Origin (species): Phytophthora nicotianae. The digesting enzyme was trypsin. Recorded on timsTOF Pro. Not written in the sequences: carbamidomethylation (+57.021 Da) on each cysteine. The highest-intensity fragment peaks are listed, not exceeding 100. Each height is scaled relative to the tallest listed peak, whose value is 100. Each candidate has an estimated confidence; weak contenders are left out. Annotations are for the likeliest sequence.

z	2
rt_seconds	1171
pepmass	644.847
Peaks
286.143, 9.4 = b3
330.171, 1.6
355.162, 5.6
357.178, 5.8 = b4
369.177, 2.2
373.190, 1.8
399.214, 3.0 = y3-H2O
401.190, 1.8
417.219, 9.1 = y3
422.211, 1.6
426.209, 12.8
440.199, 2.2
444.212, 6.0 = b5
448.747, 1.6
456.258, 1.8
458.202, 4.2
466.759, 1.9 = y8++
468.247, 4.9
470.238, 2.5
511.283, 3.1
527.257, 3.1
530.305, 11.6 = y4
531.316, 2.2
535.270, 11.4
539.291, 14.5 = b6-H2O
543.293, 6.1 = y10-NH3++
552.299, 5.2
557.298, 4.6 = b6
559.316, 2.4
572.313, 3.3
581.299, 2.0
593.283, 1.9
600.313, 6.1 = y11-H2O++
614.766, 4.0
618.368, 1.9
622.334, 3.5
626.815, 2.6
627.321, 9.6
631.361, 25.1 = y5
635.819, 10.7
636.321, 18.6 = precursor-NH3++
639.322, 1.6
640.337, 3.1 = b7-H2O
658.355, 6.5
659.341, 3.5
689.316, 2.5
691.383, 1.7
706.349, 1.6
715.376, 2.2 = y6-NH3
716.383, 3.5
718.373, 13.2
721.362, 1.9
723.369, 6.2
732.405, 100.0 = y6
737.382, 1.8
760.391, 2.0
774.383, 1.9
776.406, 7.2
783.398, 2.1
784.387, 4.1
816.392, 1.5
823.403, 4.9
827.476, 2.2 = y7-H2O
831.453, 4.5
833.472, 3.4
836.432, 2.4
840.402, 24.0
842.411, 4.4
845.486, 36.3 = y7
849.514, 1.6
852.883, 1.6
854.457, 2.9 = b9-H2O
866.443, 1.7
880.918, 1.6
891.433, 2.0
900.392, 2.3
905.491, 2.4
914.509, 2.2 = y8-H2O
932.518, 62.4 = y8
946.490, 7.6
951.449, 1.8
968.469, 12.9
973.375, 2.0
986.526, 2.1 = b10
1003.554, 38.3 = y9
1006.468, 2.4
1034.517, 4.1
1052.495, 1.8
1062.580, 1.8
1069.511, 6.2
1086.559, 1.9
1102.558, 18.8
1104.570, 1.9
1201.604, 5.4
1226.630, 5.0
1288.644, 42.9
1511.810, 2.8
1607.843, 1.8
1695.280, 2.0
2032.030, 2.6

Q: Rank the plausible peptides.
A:
1) ADVASITTINQR 99%
Likely interfering peptide: AFTQGFTVM[Oxidation]NR, 2+, precursor 644.31. Ions: y4 (535.270), y7 (840.402), y8 (968.469), y9 (1069.511)